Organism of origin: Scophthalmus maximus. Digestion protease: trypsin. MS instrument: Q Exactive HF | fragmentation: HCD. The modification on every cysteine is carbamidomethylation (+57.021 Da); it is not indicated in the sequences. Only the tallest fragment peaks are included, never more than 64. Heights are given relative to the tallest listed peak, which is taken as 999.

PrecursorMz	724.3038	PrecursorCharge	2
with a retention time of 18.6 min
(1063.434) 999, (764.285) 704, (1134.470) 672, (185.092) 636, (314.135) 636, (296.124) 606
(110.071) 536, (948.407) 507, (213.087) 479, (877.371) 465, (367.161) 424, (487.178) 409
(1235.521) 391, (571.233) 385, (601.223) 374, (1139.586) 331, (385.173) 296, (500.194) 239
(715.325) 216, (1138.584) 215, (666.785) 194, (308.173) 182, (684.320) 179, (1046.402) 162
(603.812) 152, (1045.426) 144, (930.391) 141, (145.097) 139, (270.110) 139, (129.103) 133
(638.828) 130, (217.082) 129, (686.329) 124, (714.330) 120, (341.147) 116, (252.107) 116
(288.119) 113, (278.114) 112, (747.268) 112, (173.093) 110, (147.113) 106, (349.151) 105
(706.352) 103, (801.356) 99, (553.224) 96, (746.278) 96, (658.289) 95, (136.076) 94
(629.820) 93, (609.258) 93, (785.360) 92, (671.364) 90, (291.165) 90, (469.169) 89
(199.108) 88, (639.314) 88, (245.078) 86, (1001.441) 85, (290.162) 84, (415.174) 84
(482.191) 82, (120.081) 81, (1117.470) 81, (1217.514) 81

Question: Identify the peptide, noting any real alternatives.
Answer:
- DPTADALYNHSED (0.99)

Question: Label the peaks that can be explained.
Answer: {"imm H": 110.07, "imm Y": 136.08, "internal-TA-CO": 145.10, "internal-TA": 173.09, "a2": 185.09, "internal-PT": 199.11, "b2": 213.09, "internal-SE": 217.08, "y2-H2O": 245.08, "internal-NH": 252.11, "internal-TAD-H2O": 270.11, "internal-YN": 278.11, "internal-TAD": 288.12, "b3-H2O": 296.12, "b3": 314.14, "b4-H2O": 367.16, "b4": 385.17, "internal-YNH": 415.17, "y4-H2O": 469.17, "b5-H2O": 482.19, "y4": 487.18, "b5": 500.19, "b6-H2O": 553.22, "b6": 571.23, "y5": 601.22, "y11-H2O++": 609.26, "y12++": 666.79, "b7": 684.32, "y6-H2O": 746.28, "y6": 764.29, "y7": 877.37, "y8-H2O": 930.39, "y8": 948.41, "y9-H2O": 1045.43, "y9-NH3": 1046.40, "y9": 1063.43, "y10": 1134.47, "y11-H2O": 1217.51, "y11": 1235.52}

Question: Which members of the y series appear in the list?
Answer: y4, y5, y6, y7, y8, y9, y10, y11 and y12.